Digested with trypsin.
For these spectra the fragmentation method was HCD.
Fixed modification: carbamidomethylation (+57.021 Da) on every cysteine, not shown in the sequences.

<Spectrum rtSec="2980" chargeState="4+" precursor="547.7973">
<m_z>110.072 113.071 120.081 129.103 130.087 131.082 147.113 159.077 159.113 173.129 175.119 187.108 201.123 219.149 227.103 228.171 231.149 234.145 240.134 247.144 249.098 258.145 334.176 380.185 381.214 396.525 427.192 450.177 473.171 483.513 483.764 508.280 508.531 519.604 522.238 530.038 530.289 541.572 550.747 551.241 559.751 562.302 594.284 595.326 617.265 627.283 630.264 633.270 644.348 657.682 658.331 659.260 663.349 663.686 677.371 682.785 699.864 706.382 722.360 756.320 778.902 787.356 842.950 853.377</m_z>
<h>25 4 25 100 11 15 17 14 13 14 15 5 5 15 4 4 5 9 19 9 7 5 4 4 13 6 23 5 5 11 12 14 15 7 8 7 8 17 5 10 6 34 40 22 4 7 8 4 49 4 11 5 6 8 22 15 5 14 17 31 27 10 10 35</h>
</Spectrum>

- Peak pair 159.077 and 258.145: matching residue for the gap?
  Subtraction gives 99.068, which matches the residue mass of valine (V) (99.068).

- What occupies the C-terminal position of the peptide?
  Arginine (R)

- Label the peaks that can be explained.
  175.119 = y1, 450.177 = y3, 594.284 = y10++, 396.525 = y10+++, 658.331 = y11++, 722.360 = y12++, 778.902 = y13++, 519.604 = y13+++, 842.950 = y14++, 562.302 = y14+++, 595.326 = y15+++, 644.348 = y16+++, 483.513 = y16++++, 677.371 = y17+++, 508.280 = y17++++, 706.382 = y18+++, 530.038 = y18++++, 159.077 = b2, 258.145 = b3, 240.134 = b3-H2O, 131.082 = a2, 334.176 = int(SVF), 120.081 = F immonium, 483.764 = y16++++ M+1, 508.531 = y17++++ M+1, 530.289 = y18++++ M+1

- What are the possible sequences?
  ASVFVKLQKPNAAIRDCDR
Conf.: secure, 99%